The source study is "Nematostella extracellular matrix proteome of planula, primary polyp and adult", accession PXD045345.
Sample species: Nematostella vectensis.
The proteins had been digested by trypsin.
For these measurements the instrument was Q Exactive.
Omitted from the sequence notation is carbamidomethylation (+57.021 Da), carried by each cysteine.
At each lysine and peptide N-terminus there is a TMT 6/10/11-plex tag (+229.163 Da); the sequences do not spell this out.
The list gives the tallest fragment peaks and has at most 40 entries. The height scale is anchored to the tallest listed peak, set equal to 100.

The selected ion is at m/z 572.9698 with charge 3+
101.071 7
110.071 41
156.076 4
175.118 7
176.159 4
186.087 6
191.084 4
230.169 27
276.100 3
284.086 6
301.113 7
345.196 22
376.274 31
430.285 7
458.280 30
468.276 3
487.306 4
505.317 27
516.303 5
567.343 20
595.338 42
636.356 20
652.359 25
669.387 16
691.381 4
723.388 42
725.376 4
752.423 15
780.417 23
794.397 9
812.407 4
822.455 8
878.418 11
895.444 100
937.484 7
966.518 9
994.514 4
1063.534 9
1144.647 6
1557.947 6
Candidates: {"DIHGQDVSMEK": 0.99}
Modifications: only the fixed ones
Share of listed intensity explained: 86%
Bond coverage: 10 of 10
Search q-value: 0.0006
Observed mass: 1715.888 Da
Residues whose order the peaks leave open: none
Annotated peaks: 101.071 immonium Q | 110.071 immonium H | 186.087 int(GQ) | 230.169 tag ion | 301.113 int(GQD) | 345.196 b1 | 376.274 y1 | 430.285 a2 | 458.280 b2 | 487.306 y2-H2O | 505.317 y2 | 567.343 a3 | 595.338 b3 | 636.356 y3 | 652.359 b4 | 723.388 y4 | 752.423 a5 | 780.417 b5 | 822.455 y5 | 878.418 b6-NH3 | 895.444 b6 | 937.484 y6 | 966.518 a7 | 994.514 b7 | 1063.534 b8-H2O